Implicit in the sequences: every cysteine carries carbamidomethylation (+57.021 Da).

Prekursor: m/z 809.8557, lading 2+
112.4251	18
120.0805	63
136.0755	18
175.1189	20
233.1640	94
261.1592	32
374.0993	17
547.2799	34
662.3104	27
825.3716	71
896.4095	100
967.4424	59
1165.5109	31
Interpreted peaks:
ion	m/z
imm. F	120.0805
imm. Y	136.0755
y1	175.1189
a2	233.1640
b2	261.1592
y5	547.2799
y6	662.3104
y7	825.3716
y8	896.4095
y9	967.4424
y11-CH4SO	1165.5109
Candidates: {"LFEDM(ox)AAYDATAER": "99%"}
Chemical formula: C69H103N17O26S
Precursor error: -0.8 ppm
Explained intensity: 94%
Bond coverage: 7 of 13
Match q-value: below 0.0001
Protein's organism: Chlamydomonas reinhardtii
Neutral mass: 1617.697 Da
Order not fixed by the main ion series: L1-F2, E3-M5, A10-E13

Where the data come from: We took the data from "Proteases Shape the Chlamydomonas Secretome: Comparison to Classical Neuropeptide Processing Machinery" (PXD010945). The origin of the sample is Chlamydomonas reinhardtii. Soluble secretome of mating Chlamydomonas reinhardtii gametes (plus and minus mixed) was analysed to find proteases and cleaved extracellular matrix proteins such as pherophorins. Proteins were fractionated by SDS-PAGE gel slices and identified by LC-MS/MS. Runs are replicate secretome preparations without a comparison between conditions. The sample: material: soluble secretome of mating gametes; extract: SDS-PAGE gel slice, tryptic digest. The protease used was trypsin. Spectrometer: Orbitrap Fusion.